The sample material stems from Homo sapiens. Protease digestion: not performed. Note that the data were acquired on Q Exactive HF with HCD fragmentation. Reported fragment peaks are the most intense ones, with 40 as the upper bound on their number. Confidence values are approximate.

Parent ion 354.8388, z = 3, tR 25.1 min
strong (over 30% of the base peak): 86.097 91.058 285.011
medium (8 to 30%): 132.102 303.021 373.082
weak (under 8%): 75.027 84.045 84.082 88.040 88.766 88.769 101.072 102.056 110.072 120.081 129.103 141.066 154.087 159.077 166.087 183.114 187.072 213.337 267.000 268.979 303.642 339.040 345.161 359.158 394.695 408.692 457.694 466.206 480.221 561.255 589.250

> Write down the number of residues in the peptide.
A total of 9 residues.

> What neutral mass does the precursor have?
1061.495 Da = 3 × (m/z − 1.00728).

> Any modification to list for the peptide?
Negative.

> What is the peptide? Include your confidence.
GEQHHQVDL, probability 0.99

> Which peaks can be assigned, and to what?
86.097	imm(L/I)
132.102	y(1)
101.072	imm(Q)
359.158	b(6)++
110.072	imm(H)
466.206	b(8)++
159.077	a(2)
84.045	imm(E-H2O)
187.072	b(2)
102.056	imm(E)
589.250	b(5)
408.692	b(7)++
561.255	a(5)
480.221	internal HQVD
88.040	imm(D)
457.694	b(8)-NH3++

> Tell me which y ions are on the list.
y1.

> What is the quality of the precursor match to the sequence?
The theoretical m/z is 354.8370, which gives an error of +5.2 ppm.

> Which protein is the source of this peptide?
Rho GTPase-activating protein 32 (ARHGAP32, A7KAX9), residues 1139 to 1147.